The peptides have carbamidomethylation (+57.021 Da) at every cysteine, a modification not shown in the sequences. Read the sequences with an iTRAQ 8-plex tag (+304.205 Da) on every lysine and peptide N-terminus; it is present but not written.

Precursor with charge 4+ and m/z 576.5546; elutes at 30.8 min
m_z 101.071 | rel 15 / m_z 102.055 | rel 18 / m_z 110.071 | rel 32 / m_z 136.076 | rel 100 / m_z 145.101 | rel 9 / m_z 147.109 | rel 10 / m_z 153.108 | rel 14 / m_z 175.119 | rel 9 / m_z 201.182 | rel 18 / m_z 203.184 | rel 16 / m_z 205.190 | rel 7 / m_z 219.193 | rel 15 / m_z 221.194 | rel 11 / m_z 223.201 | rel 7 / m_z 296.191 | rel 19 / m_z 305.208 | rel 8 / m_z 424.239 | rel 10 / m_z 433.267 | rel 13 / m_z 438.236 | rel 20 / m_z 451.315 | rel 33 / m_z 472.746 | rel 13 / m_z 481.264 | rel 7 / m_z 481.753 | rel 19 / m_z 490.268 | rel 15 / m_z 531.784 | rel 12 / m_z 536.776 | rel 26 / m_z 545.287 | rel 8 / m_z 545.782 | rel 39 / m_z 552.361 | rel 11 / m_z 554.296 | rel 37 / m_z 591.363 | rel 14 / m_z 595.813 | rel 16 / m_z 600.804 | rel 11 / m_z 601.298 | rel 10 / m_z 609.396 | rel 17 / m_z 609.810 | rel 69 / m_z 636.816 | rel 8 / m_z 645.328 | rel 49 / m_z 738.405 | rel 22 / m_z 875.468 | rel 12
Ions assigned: 101.071: imm Q, 102.055: imm E, 110.071: imm H, 136.076: imm Y, 296.191: y(3)-H2O++, 433.267: b(1)+, 438.236: b(5)++, 451.315: y(1)+, 472.746: b(6)-H2O++, 481.753: b(6)++, 536.776: b(7)-H2O++, 545.782: b(7)++, 552.361: y(2)+, 600.804: b(8)-H2O++, 601.298: b(8)-NH3++, 609.396: y(3)+, 609.810: b(8)++, 636.816: b(9)-NH3++, 645.328: b(9)++, 738.405: b(4)+, 875.468: b(5)+
Proposed peptide: QGTFHSQQALEYGTK
Est. probability: 90%
Calculated mass: 2302.2167 Da | Matched intensity: 70% | Bonds covered: 10 of 14 | Protein match: Succinate--CoA ligase [ADP/GDP-forming] subunit alpha, mitochondrial (SUCLG1, A0A452FEZ4) | Measured neutral mass: 2302.189 Da | Order taken from the database: G2-F4, L10-Y12

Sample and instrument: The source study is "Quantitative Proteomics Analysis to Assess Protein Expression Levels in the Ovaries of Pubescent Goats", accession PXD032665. Source organism: Capra hircus. Protein digestion was performed with trypsin. The measurements were made on Q Exactive HF.